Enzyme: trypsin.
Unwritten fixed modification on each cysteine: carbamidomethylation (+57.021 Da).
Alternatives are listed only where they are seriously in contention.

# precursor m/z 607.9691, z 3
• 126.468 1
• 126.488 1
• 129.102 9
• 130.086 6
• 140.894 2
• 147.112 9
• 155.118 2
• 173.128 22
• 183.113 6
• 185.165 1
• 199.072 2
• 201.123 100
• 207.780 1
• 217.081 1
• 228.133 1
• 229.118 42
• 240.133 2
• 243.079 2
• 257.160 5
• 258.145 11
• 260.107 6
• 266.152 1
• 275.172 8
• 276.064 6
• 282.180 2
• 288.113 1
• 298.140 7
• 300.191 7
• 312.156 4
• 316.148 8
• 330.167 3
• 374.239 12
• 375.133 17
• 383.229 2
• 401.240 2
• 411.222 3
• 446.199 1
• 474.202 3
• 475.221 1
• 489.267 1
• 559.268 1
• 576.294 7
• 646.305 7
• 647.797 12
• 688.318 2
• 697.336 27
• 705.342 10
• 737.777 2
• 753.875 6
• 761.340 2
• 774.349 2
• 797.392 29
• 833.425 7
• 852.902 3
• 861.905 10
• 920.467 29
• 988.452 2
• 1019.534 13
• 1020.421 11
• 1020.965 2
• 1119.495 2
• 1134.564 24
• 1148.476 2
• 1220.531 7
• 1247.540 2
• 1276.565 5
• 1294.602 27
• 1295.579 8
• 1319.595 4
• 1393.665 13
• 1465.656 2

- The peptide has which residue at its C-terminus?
  Lysine [K].

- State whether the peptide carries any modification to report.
  No, nothing to report.

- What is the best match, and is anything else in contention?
  VESIVCDVSKESDVQK
Probability: 0.99

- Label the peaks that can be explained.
  a2 201.123
b2 229.118
y8 920.467
y14^2+ 797.392
y11 1294.602
y12^2+ 697.336
y10 1134.564
internal VCD 375.133
y12 1393.665
y9 1019.534
y3 374.239
y11^2+ 647.797
y2-17 258.145
y6 705.342
y15^2+ 861.905
y1 147.112
y1-18 129.102
b3 316.148
y2 275.172
b3-18 298.140
internal SIV 300.191
y5 576.294
y7 833.425
internal CD 276.064
y13^2+ 753.875
y1-17 130.086
internal VC 260.107
y2-18 257.160
y11-18 1276.565
internal ESI-18 312.156
y15-18^2+ 852.902
internal VCDV 474.202
b4-18 411.222
internal ESI 330.167
internal ES-18 199.072
y6-17 688.318
internal SIV-18 282.180
internal VQ 228.133
y4 489.267
internal ES 217.081
y5-17 559.268